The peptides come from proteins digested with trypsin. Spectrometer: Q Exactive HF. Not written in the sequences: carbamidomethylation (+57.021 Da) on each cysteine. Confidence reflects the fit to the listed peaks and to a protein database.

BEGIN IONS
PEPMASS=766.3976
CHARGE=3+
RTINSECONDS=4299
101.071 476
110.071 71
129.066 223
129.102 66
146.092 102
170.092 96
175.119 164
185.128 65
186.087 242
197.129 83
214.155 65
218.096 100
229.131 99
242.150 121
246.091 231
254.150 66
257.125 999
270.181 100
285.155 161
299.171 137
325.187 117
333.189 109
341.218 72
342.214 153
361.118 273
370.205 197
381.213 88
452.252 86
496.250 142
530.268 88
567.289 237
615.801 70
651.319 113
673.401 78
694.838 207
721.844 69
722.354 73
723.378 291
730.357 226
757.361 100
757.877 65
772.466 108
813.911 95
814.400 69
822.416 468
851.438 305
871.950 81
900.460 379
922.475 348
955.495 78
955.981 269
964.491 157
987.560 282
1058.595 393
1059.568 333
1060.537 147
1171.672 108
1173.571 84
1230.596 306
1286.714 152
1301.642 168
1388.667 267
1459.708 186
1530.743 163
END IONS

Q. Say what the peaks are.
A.
- y1 +R, 175.119
- y3 +SA, 333.189
- y4 +Y, 496.250
- y5 +A, 567.289
- y7 +GV, 723.378
- y8 +Q, 851.438
- y9 +A, 922.475
- y10 2+ +H, 530.268
- y11 +N, 1173.571
- y12 +G, 1230.596
- y12 2+, 615.801
- y13 +A, 1301.642
- y13 2+, 651.319
- y14 +S, 1388.667
- y14 2+, 694.838
- y15 +A, 1459.708
- y15 2+, 730.357
- y16 +A, 1530.743
- y17 2+ +I, 822.416
- y18 2+ +V, 871.950
- y19 2+ +G, 900.460
- y20 2+ +Q, 964.491
- b2 +AG, 129.066
- b3 +Q, 257.125
- b4 +I, 370.205
- y15-NH3 2+, 721.844
- y16-NH3 2+, 757.361
- y20-H2O 2+, 955.495
- y20-NH3 2+, 955.981
- a2, 101.071
- a3, 229.131
- a4, 342.214
- internal-IA, 185.128
- internal-GQ, 186.087
- internal-QI-CO, 214.155
- internal-QI, 242.150
- internal-GVI, 270.181
- internal-QGV, 285.155
- internal-GQI, 299.171
- internal-GVIA, 341.218
- imm(H), 110.071

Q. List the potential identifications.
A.
1. AGQIQGVIAASAGNHAQGVAYSAR, probability 99%
Probable co-eluting peptide: NMDIASQVEQIKR, charge 2, m/z 766.40; its peaks: b2 246.091, b3 361.118, y5 673.401, y6 772.466, y8 987.560, y9 1058.595, y10 1171.672, y11 1286.714